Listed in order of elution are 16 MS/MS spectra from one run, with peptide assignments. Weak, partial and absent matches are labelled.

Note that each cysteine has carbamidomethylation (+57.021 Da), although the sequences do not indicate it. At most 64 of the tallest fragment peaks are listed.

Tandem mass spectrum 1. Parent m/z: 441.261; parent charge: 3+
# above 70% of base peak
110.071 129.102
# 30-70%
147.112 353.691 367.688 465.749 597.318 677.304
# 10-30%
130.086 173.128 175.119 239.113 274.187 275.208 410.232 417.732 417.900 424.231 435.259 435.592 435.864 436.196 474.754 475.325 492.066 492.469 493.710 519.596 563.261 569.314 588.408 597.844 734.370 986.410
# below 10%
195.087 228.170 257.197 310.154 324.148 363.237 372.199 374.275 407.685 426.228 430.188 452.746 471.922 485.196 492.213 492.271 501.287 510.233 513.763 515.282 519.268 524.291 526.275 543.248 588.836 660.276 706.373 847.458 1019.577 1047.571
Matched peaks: y1 = 147.112 | y2 = 275.208 | y3 = 374.275 | y4 = 475.325 | y5 = 588.408 | y6^2+ = 363.237 | b3 = 372.199 | b5 = 526.275 | b7 = 734.370 | b7^2+ = 367.688 | b8 = 847.458 | b8^2+ = 424.231 | b9^2+ = 474.754 | b10 = 1047.571 | b10^2+ = 524.291 | y1-H2O = 129.102 | y1-NH3 = 130.086 | y2-H2O = 257.197 | b9-H2O^2+ = 465.749 | b10-H2O^2+ = 515.282 | a7 = 706.373 | a10 = 1019.577 | parent-H2O^3+ = 435.259 | int. VK = 228.170 | immonium H = 110.071 | parent-H2O^3+ iso1 = 435.592
First choice: SQRPGAHLTVKK
Confidence: very strong, 99%
Bonds covered: 8 of 11; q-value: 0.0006; Residues whose order the peaks leave open: S1-R3, P4-G5

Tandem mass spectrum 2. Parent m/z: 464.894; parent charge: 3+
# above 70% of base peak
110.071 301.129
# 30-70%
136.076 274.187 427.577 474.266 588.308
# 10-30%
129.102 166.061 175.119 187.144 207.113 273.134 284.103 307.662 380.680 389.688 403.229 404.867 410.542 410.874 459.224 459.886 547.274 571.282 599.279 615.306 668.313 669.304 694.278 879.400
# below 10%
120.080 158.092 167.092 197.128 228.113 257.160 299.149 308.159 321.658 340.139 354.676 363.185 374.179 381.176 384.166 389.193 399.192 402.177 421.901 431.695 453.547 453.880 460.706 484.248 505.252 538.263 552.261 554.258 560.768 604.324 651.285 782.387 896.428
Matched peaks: y1 = 175.119 | y2 = 274.187 | y3 = 403.229 | y4 = 474.266 | y5 = 588.308 | y6^2+ = 363.185 | y7 = 782.387 | y8 = 896.428 | y11^2+ = 615.306 | y11^3+ = 410.542 | b2 = 301.129 | b3 = 384.166 | b6 = 668.313 | y1-NH3 = 158.092 | y2-NH3 = 257.160 | y5-NH3 = 571.282 | y6-NH3^2+ = 354.676 | y8-NH3 = 879.400 | y10-NH3^2+ = 538.263 | b6-NH3 = 651.285 | a2 = 273.134 | parent-NH3^3+ = 459.224 | int. T[-18.0106]I = 197.128 | immonium H = 110.071 | immonium Y = 136.076 | y11^3+ iso1 = 410.874
First choice: YHT[-18.0106]INGHNAEVR
Confidence: moderate, 80%

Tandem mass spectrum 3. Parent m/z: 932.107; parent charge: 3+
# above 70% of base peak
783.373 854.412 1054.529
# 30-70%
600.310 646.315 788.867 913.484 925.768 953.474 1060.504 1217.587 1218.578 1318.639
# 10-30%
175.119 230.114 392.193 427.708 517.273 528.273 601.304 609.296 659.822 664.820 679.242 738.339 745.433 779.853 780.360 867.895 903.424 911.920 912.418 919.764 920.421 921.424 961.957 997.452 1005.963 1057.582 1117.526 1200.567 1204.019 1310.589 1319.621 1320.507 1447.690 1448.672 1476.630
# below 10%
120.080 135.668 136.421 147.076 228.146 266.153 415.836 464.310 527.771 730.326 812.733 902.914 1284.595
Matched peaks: y1 = 175.119 | y4 = 517.273 | y5 = 646.315 | y6 = 783.373 | y6^2+ = 392.193 | y7 = 854.412 | y7^2+ = 427.708 | y8 = 953.474 | y9 = 1054.529 | y9^2+ = 527.771 | y10 = 1217.587 | y10^2+ = 609.296 | y11 = 1318.639 | y11^2+ = 659.822 | y12 = 1447.690 | b2 = 228.146 | b6 = 600.310 | b10 = 1060.504 | b11 = 1117.526 | b12 = 1218.578 | b14^2+ = 738.339 | b15^2+ = 788.867 | b19^2+ = 1005.963 | y24-NH3^2+ = 1310.589 | b12-H2O = 1200.567 | b13-H2O^2+ = 664.820 | b15-H2O^2+ = 779.853 | b15-NH3^2+ = 780.360 | b17-H2O^2+ = 911.920 | b17-NH3^2+ = 912.418 | b19-NH3^2+ = 997.452 | parent-H2O^3+ = 925.768 | int. TQ = 230.114 | immonium F = 120.080 | y9^2+ iso1 = 528.273
First choice: RAPSTSPSFEGTQETYTVAHEENVR as its M+1 isotope
Confidence: strong, 90%
Bonds covered: 15 of 24; Species: Homo sapiens; Residues whose order the peaks leave open: R1-A2, P3-S6, P7-E10, E22-V24

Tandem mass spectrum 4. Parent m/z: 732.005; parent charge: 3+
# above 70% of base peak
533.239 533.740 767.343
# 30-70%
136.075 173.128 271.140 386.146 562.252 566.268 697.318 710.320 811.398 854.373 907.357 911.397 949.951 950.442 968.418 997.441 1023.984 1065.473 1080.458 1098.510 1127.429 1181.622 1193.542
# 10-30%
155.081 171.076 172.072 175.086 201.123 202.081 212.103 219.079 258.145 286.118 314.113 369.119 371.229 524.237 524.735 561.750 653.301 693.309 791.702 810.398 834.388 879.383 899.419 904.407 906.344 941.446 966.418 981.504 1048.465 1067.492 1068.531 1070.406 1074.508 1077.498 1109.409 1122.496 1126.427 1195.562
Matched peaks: y13^2+ = 697.318 | y17^2+ = 904.407 | y19^2+ = 997.441 | b2 = 201.123 | b3 = 258.145 | a2 = 173.128
First choice: VTGEADVEFATHEDAVAAM[+15.9949]SK
Confidence: weak, 45%

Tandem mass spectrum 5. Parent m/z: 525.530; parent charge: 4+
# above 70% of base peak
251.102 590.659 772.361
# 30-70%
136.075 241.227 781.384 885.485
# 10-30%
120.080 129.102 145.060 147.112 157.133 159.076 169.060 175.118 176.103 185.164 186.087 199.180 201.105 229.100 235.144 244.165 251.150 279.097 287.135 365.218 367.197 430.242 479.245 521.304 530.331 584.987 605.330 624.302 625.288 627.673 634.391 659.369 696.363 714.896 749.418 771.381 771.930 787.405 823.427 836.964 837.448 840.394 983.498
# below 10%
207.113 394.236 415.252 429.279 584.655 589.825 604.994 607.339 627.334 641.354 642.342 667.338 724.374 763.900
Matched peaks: y1 = 147.112 | y2 = 244.165 | y4 = 429.279 | y5 = 530.331 | y6 = 659.369 | y7^2+ = 394.236 | y10^2+ = 589.825 | y12^2+ = 714.896 | y14^2+ = 836.964 | y15^2+ = 885.485 | y15^3+ = 590.659 | b1 = 145.060 | y1-H2O = 129.102 | y6-H2O = 641.354 | y6-NH3 = 642.342 | int. PMIH = 479.245 | immonium Y = 136.075
First choice: [+43.0058]-TGQPMIHIYLDKETGKPK
Confidence: very weak, 25%

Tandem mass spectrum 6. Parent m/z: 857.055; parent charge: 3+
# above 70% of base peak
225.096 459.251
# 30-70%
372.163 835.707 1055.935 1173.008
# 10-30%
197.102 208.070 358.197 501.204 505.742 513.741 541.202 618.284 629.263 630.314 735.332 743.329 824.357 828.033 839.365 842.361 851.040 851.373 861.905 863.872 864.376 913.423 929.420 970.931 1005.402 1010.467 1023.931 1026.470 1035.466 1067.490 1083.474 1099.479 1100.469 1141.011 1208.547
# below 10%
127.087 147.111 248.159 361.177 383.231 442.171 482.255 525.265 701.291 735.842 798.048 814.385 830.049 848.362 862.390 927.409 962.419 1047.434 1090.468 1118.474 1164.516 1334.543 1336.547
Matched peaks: y1 = 147.111 | y2 = 248.159 | y4 = 459.251 | y10^2+ = 618.284 | y15^2+ = 861.905 | y16^2+ = 970.931 | y18^2+ = 1099.479 | y19^2+ = 1173.008 | y20^3+ = 828.033 | b2 = 225.096 | b3 = 372.163 | b4 = 501.204 | b5 = 629.263 | b8 = 1005.402 | b9 = 1118.474 | b11 = 1334.543 | b17^2+ = 1055.935 | y16-NH3^2+ = 962.419 | y17-NH3^2+ = 1026.470 | y18-CH4SO^2+ = 1067.490 | y18-H2O^2+ = 1090.468 | y19-CH4SO^2+ = 1141.011 | y19-NH3^2+ = 1164.516 | b9-H2O = 1100.469 | b17-NH3^2+ = 1047.434 | a2 = 197.102 | parent-CH4SO^3+ = 835.707 | parent-H2O^3+ = 851.040 | parent-NH3^3+ = 851.373
First choice: SHFEQW[+31.9898]GTLTDCVVM[+15.9949]RDPNTK
Confidence: strong, 90%
Bonds covered: 12 of 20; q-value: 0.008; Residues whose order the peaks leave open: G7-T8, T10-D11, C12-D17, P18-N19

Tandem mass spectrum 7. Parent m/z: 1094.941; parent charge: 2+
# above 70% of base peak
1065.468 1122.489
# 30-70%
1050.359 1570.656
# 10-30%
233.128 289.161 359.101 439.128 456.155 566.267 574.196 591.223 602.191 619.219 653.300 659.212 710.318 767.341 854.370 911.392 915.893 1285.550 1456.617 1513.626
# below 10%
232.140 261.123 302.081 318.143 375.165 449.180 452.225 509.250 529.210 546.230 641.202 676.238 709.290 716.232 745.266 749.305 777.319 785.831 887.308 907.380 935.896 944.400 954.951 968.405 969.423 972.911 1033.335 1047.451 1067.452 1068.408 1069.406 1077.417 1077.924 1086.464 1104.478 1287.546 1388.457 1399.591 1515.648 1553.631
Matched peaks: y2 = 232.140 | y3 = 289.161 | y4 = 452.225 | y5 = 509.250 | y6 = 566.267 | y7 = 653.300 | y8 = 710.318 | y9 = 767.341 | y10 = 854.370 | y11 = 911.392 | y12 = 968.405 | y13 = 1065.468 | y14 = 1122.489 | y15 = 1285.550 | y16 = 1399.591 | y17 = 1456.617 | y18 = 1513.626 | y19 = 1570.656 | y19^2+ = 785.831 | y21^2+ = 915.893 | y22^2+ = 944.400 | y23^2+ = 972.911 | b3 = 302.081 | b4 = 359.101 | b5 = 456.155 | b6 = 619.219 | b7 = 676.238 | y13-H2O = 1047.451 | y14-H2O = 1104.478 | y19-NH3 = 1553.631 | y19-NH3^2+ = 777.319 | y21-NH3^2+ = 907.380 | y22-NH3^2+ = 935.896 | b5-NH3 = 439.128 | b6-NH3 = 602.191 | b7-NH3 = 659.212 | b8-NH3 = 716.232 | b11-NH3 = 1050.359 | a6 = 591.223 | int. PY-CO = 233.128 | int. PY = 261.123 | int. GPY = 318.143 | int. GGPY = 375.165 | int. PYGGGN = 546.230
First choice: N[-17.0265]M[+15.9949]GGPYGGGNYGPGGSGGSGGYGGR
Confidence: strong, 90%
Bonds covered: 22 of 24; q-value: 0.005; Species: Homo sapiens; Residues whose order the peaks leave open: N1-M2, G24-R25

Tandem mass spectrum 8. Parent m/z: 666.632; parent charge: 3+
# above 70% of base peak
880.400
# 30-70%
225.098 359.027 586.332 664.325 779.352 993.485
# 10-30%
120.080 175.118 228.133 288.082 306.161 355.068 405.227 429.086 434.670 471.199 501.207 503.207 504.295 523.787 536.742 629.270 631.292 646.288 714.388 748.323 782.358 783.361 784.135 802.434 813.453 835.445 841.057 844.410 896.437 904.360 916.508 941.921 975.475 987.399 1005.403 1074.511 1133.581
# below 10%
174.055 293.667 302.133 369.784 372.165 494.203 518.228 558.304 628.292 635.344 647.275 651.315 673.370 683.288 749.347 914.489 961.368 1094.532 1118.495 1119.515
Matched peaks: y1 = 175.118 | y2 = 306.161 | y3 = 405.227 | y4 = 504.295 | y5 = 664.325 | y6 = 779.352 | y7 = 880.400 | y8 = 993.485 | y9 = 1094.532 | y12^2+ = 749.347 | b2 = 225.098 | b3 = 372.165 | b4 = 501.207 | b5 = 629.270 | b7 = 904.360 | b8 = 1005.403 | b8^2+ = 503.207 | b9 = 1118.495 | y8-H2O = 975.475 | b8-H2O = 987.399 | b8-H2O^2+ = 494.203 | immonium F = 120.080
First choice: SHFEQW[+31.9898]GTLTDCVVMR
Confidence: strong, 90%
Bonds covered: 13 of 15; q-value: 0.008; Residues whose order the peaks leave open: S1-H2, W6-G7

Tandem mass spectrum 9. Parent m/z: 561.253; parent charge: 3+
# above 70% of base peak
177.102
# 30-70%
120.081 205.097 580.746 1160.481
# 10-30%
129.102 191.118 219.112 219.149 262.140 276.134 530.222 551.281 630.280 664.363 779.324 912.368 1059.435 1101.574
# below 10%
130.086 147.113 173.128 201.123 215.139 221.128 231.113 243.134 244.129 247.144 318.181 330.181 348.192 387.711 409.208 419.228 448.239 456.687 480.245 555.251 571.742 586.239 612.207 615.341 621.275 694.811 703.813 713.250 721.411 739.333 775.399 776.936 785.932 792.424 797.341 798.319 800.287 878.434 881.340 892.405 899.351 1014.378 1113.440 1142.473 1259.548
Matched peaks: y1 = 147.113 | y2 = 262.140 | y4 = 448.239 | y7 = 797.341 | y8 = 912.368 | y8^2+ = 456.687 | y9 = 1059.435 | y9^2+ = 530.222 | y10 = 1160.481 | y10^2+ = 580.746 | y11 = 1259.548 | y11^2+ = 630.280 | y12^2+ = 703.813 | y13^2+ = 739.333 | b2 = 205.097 | b3 = 276.134 | y1-H2O = 129.102 | y1-NH3 = 130.086 | y2-H2O = 244.129 | y7-H2O = 779.324 | y10-H2O = 1142.473 | y10-H2O^2+ = 571.742 | y11-H2O^2+ = 621.275 | y12-H2O^2+ = 694.811 | a2 = 177.102 | parent-H2O^3+ = 555.251 | int. VT-CO = 173.128 | int. FA-CO = 191.118 | int. VT = 201.123 | int. FA = 219.112 | int. FV-CO = 219.149 | int. FV = 247.144 | int. AFV = 318.181 | int. FVT-H2O = 330.181 | int. FVT = 348.192 | int. AFVT = 419.228 | immonium F = 120.081
First choice: GFAFVTFDD[-18.0106]HDSVDK
Confidence: weak, 40%
Lower-ranked matches: GFAFVTFDDHD[-18.0106]SVDK, weak, 40%; GFAFVTFD[-18.0106]DHDSVDK, very weak, 5%
The doubt is over which residue is modified.

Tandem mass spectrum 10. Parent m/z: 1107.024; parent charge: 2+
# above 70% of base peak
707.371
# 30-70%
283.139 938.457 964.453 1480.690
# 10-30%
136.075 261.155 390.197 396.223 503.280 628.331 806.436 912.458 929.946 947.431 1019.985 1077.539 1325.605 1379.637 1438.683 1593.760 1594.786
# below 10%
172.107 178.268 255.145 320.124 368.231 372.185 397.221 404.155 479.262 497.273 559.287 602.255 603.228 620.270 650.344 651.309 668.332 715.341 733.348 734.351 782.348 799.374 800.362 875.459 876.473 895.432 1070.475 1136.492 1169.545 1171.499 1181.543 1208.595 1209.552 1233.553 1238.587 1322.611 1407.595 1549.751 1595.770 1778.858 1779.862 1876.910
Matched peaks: no assignments
First choice: unassigned

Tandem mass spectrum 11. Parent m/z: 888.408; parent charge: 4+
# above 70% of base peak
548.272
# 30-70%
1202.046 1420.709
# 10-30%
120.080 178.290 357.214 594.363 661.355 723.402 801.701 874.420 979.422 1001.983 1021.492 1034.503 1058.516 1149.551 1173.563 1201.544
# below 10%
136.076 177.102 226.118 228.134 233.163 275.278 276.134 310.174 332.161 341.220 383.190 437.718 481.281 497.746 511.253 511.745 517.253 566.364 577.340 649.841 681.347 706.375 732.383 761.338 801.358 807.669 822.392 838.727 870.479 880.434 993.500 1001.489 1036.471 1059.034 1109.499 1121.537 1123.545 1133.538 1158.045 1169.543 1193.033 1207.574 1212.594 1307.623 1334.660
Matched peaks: y10 = 1207.574 | y17^2+ = 979.422 | y19^2+ = 1109.499 | y21^2+ = 1201.544 | y21^3+ = 801.358 | b6 = 761.338 | b7 = 874.420 | b7^2+ = 437.718 | b8 = 1021.492 | b8^2+ = 511.253 | b9 = 1149.551 | y21-CH4SO^2+ = 1169.543 | y21-NH3^2+ = 1193.033 | a8 = 993.500 | int. PSF = 332.161 | immonium F = 120.080 | y21^2+ iso1 = 1202.046
First choice: FRCPEALFQPSFLGM[+15.9949]ESCGIHETTFNSIMK
Confidence: very weak, 35%
Lower-ranked matches: FRCPEALFQPSFLGMESCGIHETTFNSIM[+15.9949]K, very weak, 5%
The doubt is over which residue is modified.

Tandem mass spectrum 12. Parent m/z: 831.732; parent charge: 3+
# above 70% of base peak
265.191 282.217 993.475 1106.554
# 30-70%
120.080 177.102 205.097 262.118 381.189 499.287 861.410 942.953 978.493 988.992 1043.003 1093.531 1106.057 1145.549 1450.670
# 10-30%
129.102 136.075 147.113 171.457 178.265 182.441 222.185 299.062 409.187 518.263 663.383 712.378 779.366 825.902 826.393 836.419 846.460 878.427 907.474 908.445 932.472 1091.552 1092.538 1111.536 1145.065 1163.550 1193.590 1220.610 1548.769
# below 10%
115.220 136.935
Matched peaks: y1 = 147.113 | y7 = 836.419 | y9 = 978.493 | y10 = 1093.531 | y13 = 1450.670 | y15^2+ = 825.902 | y16^2+ = 861.410 | y17^2+ = 942.953 | y18^2+ = 993.475 | y19^2+ = 1043.003 | y21^2+ = 1145.065 | b2 = 205.097 | b3 = 262.118 | b4 = 409.187 | y1-H2O = 129.102 | a2 = 177.102 | a4 = 381.189 | immonium F = 120.080 | immonium Y = 136.075
First choice: GFGFVTYATVEEVDAAMN[-17.0265]ARPHK
Confidence: moderate, 65%

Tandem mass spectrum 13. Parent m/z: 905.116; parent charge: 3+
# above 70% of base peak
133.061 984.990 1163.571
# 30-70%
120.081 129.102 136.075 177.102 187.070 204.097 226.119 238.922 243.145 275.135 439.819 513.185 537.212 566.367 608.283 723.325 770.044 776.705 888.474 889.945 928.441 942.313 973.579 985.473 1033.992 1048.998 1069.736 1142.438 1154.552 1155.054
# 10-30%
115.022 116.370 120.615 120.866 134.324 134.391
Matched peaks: y1 = 133.061 | y2 = 204.097 | y3 = 275.135 | b2 = 243.145 | b15^2+ = 928.441 | b16^2+ = 984.990 | b19^2+ = 1163.571 | y2-NH3 = 187.070 | b2-NH3 = 226.119 | b19-H2O^2+ = 1154.552 | b19-NH3^2+ = 1155.054 | int. VCNY = 537.212 | immonium Y = 136.075
First choice: NKPGVYTKVCNYVNW[+31.9898]IQQTIAAN
Confidence: very weak, 35%

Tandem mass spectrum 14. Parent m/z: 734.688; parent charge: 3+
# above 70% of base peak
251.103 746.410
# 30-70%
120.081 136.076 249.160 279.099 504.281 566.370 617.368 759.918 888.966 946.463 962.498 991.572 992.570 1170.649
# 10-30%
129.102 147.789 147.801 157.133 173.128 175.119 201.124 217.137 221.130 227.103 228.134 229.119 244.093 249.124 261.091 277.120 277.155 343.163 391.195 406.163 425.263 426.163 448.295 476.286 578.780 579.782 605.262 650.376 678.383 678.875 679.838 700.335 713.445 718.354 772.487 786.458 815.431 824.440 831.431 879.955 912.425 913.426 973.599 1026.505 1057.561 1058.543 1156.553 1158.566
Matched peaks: y1 = 175.119 | y3 = 391.195 | y4 = 504.281 | y5 = 617.368 | y6 = 746.410 | y9 = 1057.561 | y10 = 1170.649 | y12^2+ = 678.383 | y13^2+ = 759.918 | y14^2+ = 824.440 | y15^2+ = 888.966 | y16^2+ = 962.498 | b2 = 279.099 | b3 = 426.163 | y14-H2O^2+ = 815.431 | y15-H2O^2+ = 879.955 | b2-H2O = 261.091 | a2 = 251.103 | int. FE-CO = 249.124 | int. FE = 277.120 | int. FEE = 406.163 | immonium F = 120.081 | immonium Y = 136.076
First choice: DYFEEYGKID[-18.0106]TIEIITDR
Confidence: weak, 55%
Lower-ranked matches: DYFEEYGKIDT[-18.0106]IEIITDR, very weak, 30%
The doubt is over which residue is modified.
Species: Homo sapiens

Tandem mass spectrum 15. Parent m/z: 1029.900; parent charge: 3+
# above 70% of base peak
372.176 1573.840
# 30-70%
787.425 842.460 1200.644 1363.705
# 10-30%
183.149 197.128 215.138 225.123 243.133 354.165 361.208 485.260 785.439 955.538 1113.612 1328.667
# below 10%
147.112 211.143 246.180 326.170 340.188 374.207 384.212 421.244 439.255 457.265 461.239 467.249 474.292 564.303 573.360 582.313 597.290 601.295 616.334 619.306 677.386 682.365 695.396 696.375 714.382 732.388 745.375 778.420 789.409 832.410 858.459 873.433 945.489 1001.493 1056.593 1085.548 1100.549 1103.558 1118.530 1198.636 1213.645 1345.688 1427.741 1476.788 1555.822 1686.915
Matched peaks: y1 = 147.112 | y2 = 246.180 | y4 = 474.292 | b2 = 243.133 | b3 = 372.176 | b4 = 485.260 | y4-NH3 = 457.265 | b2-H2O = 225.123 | b3-H2O = 354.165 | b4-H2O = 467.249 | a2 = 215.138
First choice: ELELVYARAQLELEVSKAQQLAEVEVK as its M+2 isotope
Confidence: strong, 90%
Bonds covered: 6 of 26; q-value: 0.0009; Species: Homo sapiens; Residues whose order the peaks leave open: E1-L2, V5-E23, V24-E25

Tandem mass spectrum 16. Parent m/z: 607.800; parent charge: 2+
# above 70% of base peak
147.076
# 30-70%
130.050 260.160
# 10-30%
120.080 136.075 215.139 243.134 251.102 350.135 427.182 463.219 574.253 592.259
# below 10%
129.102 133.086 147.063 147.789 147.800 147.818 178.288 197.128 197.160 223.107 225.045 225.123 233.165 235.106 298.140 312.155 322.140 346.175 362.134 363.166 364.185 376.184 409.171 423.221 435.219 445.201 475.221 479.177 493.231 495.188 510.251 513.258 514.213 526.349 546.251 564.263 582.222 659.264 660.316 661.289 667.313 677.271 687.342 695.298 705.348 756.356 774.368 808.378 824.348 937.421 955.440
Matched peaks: y1 = 147.076 | y2 = 260.160 | y3 = 423.221 | y4 = 510.251 | b2 = 243.134 | b5 = 592.259 | b6 = 705.348 | b8 = 955.440 | y1-NH3 = 130.050 | y4-NH3 = 493.231 | b2-H2O = 225.123 | b3-H2O = 312.155 | b4-H2O = 427.182 | b5-H2O = 574.253 | b6-H2O = 687.342 | b7-H2O = 774.368 | b8-H2O = 937.421 | a2 = 215.139 | a5 = 564.263 | int. SY-CO = 223.107 | int. SY = 251.102 | int. ISY-H2O = 346.175 | int. SDF = 350.135 | int. ISY = 364.185 | int. DFI = 376.184 | int. LSDF = 463.219 | immonium F = 120.080 | immonium Y = 136.075
First choice: ELSDFISYLQ
Confidence: very strong, 99%
Bonds covered: 6 of 9; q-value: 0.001; Species: Homo sapiens; Residues whose order the peaks leave open: E1-L2, S3-F5

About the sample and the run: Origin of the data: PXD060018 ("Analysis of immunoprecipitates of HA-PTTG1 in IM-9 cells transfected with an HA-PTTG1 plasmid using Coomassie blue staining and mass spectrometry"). Taxonomy: Homo sapiens. Sample details: strain: IM-9; material: cells; genotype: overexpression of HA-PTTG1; treatment: anti-HA immunoprecipitation (bait HA-PTTG1); extract: anti-HA agarose immunoprecipitate, SDS-PAGE gel bands. The proteins were cleaved with trypsin. MS/MS on LTQ Orbitrap, fragmentation by HCD.